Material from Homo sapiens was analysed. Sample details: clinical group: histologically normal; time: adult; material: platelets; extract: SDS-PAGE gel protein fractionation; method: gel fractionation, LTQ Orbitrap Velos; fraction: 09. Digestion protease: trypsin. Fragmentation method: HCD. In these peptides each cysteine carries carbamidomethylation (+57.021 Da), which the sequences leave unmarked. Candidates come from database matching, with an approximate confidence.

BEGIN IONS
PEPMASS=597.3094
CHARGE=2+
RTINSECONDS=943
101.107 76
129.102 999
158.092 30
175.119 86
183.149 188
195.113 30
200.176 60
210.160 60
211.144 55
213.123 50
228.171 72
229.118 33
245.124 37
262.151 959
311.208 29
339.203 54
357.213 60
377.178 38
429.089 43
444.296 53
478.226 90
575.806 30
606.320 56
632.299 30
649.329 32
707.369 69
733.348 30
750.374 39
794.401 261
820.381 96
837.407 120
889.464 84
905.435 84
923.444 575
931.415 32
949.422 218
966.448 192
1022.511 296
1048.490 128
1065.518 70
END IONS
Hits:
1. KVESTK(carb)TDSR [0.99]
Molecular formula: C47H84N16O20; Bonds covered: 9 of 9; Taxon: Homo sapiens; Neutral mass: 1192.604 Da; Order taken from the database: none
Fragment annotation: 175.119 [y1], 262.151 [y2], 377.178 [y3], 478.226 [y4], 649.329 [y5], 750.374 [y6], 837.407 [y7], 966.448 [y8], 1065.518 [y9], 228.171 [b2], 357.213 [b3], 158.092 [y1-17], 245.124 [y2-17], 632.299 [y5-17], 733.348 [y6-17], 820.381 [y7-17], 949.422 [y8-17], 1048.490 [y9-17], 210.160 [b2-18], 211.144 [b2-17], 339.203 [b3-18], 101.107 [a1], 200.176 [a2], 229.118 [internal VE]